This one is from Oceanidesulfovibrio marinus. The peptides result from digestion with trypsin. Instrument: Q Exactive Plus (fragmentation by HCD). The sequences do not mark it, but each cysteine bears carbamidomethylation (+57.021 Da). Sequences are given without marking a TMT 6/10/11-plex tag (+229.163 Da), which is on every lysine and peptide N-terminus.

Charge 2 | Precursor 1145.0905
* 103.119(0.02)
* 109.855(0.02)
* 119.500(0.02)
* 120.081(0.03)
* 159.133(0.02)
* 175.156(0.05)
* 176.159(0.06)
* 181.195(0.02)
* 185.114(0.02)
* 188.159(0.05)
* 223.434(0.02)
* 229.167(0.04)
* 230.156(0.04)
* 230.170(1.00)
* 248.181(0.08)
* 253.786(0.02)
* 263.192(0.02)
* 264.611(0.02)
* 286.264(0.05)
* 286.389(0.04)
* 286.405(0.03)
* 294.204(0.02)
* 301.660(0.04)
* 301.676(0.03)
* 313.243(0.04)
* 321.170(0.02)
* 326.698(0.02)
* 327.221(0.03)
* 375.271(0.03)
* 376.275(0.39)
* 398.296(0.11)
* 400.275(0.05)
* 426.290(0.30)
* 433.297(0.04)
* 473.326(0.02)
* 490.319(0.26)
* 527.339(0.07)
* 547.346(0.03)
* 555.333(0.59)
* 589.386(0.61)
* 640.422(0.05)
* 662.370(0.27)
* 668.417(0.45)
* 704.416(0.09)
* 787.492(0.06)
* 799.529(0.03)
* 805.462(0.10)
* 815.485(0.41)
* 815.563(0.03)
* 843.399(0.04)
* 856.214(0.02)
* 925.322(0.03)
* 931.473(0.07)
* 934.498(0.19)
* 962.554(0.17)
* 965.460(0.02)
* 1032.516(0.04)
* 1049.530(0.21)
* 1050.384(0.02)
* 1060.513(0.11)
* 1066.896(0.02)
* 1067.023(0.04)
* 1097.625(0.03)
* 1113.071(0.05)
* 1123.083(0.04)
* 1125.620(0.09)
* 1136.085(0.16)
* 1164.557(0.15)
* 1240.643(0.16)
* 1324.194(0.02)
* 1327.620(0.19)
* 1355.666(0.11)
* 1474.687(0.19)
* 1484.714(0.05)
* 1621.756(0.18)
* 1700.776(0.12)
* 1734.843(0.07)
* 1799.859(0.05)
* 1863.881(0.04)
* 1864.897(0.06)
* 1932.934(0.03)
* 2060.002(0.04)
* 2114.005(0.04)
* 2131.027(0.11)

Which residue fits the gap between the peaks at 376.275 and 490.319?
A gap of 114.044 fits asparagine (N), residue mass 114.043.

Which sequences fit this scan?
PVELFFYDDETDVNK
ID confidence: high

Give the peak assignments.
mz,ion
120.08,imm(F)
230.17,tag ion
327.22,b1
376.28,y1
398.30,a2
426.29,b2
490.32,y2
527.34,a3
555.33,b3
589.39,y3
640.42,a4
668.42,b4
704.42,y4
787.49,a5
805.46,y5
815.49,b5
934.50,y6
962.55,b6
1049.53,y7
1097.63,a7
1125.62,b7
1136.09,parent-H2O^2
1164.56,y8
1240.64,b8
1327.62,y9
1355.67,b9
1474.69,y10
1484.71,b10
1621.76,y11
1700.78,b12
1734.84,y12
1799.86,b13
1863.88,y13
1864.90,y13 M+1

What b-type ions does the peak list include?
b1, b2, b3, b4, b5, b6, b7, b8, b9, b10, b12 and b13.